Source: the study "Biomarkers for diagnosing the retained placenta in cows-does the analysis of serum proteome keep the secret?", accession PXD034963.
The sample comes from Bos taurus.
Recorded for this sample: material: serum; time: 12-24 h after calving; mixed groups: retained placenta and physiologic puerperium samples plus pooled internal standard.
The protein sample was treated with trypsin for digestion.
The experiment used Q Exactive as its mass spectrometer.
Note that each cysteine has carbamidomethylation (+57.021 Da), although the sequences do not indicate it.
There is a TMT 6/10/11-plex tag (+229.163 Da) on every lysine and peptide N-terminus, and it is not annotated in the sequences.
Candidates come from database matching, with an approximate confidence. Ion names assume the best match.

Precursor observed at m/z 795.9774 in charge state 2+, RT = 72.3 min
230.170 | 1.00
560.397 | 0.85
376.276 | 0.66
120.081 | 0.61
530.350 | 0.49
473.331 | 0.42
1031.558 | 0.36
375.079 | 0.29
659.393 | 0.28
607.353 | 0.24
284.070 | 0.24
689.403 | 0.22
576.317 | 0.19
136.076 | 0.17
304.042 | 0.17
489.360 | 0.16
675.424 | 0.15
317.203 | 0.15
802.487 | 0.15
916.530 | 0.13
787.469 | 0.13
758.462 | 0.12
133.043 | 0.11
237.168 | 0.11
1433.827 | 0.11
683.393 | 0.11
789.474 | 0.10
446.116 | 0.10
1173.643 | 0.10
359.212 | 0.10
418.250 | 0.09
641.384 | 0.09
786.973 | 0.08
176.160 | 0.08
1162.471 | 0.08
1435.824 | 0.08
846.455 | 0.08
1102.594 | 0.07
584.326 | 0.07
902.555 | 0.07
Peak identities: 230.170 cleaved tag; 317.203 b1; 376.276 y1; 418.250 b2; 489.360 y2; 560.397 y3; 576.317 b4; 675.424 y4; 689.403 b5; 786.973 parent-H2O(2+); 787.469 parent-NH3(2+); 789.474 y5; 802.487 b6; 902.555 y6; 916.530 b7; 1031.558 b8; 1102.594 b9
Suggested sequence: STGTLLNN[Deamidated]AIK (near certain)
Monoisotopic mass: 1589.9394 Da
Precursor error: +0.5 ppm
Intensity explained: 52%
Bonds covered: 9 of 10
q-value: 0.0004
Protein's organism: Bos taurus
Order taken from the database: G3-T4